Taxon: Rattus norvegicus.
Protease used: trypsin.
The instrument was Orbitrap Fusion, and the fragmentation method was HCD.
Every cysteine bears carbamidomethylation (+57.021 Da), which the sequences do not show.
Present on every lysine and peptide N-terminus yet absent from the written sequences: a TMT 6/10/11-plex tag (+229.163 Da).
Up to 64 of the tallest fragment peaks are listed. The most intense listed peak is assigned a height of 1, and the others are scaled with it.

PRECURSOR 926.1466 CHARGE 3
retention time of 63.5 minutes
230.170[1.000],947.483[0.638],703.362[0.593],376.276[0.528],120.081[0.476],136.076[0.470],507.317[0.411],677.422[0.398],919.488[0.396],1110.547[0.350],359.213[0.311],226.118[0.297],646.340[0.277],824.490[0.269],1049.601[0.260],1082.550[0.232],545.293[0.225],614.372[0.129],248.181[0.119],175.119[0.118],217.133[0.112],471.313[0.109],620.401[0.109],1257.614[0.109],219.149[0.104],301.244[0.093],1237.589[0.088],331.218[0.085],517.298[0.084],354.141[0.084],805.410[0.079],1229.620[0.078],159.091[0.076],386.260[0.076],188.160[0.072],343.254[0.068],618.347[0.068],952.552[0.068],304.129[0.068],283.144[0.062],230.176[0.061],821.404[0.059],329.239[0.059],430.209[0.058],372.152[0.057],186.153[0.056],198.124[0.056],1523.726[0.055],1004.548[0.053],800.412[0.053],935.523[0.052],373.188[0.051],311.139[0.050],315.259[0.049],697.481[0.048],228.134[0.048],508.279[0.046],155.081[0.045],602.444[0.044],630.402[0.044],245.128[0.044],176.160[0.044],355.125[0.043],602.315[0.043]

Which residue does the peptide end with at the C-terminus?
Residue: lysine (K).

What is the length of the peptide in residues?
A total of 20 residues.

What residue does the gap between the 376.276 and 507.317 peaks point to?
Measured gap 131.041 versus residue mass 131.040: a match to methionine (M).

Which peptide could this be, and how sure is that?
EWTGPFYFVQGADPQFGLMK
Confidence: very high, 99%

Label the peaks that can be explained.
376.276 y1
507.317 y2
620.401 y3
677.422 y4
824.490 y5
952.552 y6
1049.601 y7
359.213 b1
545.293 b2
646.340 b3
703.362 b4
800.412 b5
947.483 b6
1110.547 b7
1257.614 b8
935.523 y6-NH3
331.218 a1
517.298 a2
919.488 a6
1082.550 a7
1229.620 a8
155.081 int. GP
198.124 int. PQ-CO
217.133 int. PF-CO
226.118 int. PQ
228.134 int. VQ
245.128 int. PF
283.144 int. FY-CO
311.139 int. FY
372.152 int. QGAD
373.188 int. PQF
430.209 int. PQFG
120.081 imm(F)
136.076 imm(Y)
159.091 imm(W)
230.170 intact tag